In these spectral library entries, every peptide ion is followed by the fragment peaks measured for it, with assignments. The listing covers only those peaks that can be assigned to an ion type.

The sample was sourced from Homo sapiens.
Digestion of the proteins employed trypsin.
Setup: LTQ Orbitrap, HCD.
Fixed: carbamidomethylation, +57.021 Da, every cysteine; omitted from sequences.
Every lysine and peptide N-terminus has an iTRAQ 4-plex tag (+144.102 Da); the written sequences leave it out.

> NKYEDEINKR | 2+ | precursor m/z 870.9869
158.092(679) "y1-NH3";259.152(788) "b1";387.247(805) "internal NK";447.316(4178) "y2";503.356(3375) "a2";531.352(4805) "b2";
544.333(1791) "y3-NH3";561.362(2280) "y3";666.418(2282) "a3";674.444(4992) "y4";694.414(2422) "b3";741.912(2219) "y9²⁺";
783.932(1456) "b9²⁺";785.480(883) "y5-H2O";786.465(830) "y5-NH3";803.487(10000) "y5";823.455(2128) "b4";862.469(2977) "precursor-NH3²⁺";
918.510(1449) "y6";938.490(3007) "b5"
Est. probability: 99%